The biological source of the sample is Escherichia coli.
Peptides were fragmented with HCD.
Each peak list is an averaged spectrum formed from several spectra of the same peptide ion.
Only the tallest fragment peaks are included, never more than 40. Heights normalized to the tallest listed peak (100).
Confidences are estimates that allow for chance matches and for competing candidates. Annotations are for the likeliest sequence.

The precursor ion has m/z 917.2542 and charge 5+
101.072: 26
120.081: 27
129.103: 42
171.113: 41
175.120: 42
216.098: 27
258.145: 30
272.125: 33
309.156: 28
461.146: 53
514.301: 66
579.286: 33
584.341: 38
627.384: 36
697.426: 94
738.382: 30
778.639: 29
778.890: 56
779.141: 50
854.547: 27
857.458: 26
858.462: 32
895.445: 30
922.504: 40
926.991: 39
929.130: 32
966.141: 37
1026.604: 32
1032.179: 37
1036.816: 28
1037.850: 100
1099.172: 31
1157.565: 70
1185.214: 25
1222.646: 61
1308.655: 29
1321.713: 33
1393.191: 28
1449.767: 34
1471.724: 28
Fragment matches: imm Q at 101.072 | imm F at 120.081 | y1 at 175.120 | SQ internal at 216.098 | C(cam)AND internal at 461.146 | y4 at 514.301 | b10++ at 579.286 | b5 at 584.341 | y5 at 627.384 | b6 at 697.426 | y7 at 854.547 | b7 at 857.458 | y14++ at 858.462 | y15++ at 926.991 | y24+++ at 929.130 | y9 at 1026.604 | y27+++ at 1037.850 | b10 at 1157.565 | y24++ at 1393.191 | b13 at 1471.724
Possible sequences: {"KNLDLIC(cam)ANDVSQPTQGFNSDNNALHLFWQDGDKVLPLER": "fairly high"}
Mods: carbamidomethylation on C7
Elemental formula: C200H309N57O65S
Protein: Coenzyme A biosynthesis bifunctional protein CoaBC (coaBC, P0ABQ0)
Protein's organism: Escherichia coli
Order not fixed by the main ion series: K1-L5, A8-D10, V11-Q13, P14-Q16, G17-L25, L27-D31, G32-D33, K34-V35, P37-E39